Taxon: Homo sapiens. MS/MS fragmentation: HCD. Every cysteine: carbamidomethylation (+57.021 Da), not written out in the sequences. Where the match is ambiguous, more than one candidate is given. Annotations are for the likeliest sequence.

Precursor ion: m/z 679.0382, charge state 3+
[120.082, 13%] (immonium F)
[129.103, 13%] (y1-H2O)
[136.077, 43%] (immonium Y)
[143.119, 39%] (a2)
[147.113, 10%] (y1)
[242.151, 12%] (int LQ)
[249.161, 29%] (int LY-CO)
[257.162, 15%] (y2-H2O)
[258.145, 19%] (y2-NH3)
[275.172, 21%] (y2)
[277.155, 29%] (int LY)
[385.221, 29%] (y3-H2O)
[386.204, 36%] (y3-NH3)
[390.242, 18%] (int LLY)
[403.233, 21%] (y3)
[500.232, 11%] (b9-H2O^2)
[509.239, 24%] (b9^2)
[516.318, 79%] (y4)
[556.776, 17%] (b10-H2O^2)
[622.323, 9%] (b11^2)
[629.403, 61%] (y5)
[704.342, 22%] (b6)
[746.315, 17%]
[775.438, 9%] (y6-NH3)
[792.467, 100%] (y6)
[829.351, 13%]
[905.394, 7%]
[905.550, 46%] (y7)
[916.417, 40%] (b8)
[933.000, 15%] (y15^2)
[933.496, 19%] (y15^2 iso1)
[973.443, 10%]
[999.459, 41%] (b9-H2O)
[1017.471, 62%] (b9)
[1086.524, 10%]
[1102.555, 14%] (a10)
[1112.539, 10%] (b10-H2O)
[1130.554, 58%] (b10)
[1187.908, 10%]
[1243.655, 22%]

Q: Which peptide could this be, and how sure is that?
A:
1) GIFDRDPDTLLYLLQQK [99%]

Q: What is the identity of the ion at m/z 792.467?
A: The peak at m/z 792.467 belongs to y6, i.e. the last 6 residues (YLLQQK), charge 1+.

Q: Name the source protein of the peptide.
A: Nuclear receptor-binding factor 2 (NRBF2, Q96F24), residues 132 to 148.

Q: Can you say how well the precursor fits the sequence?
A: Compared with the calculated m/z (679.0335), the error amounts to +7.0 ppm.

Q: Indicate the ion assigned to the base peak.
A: Ion y6 is the peak at m/z 792.467: the last 6 residues (YLLQQK), charge 1+.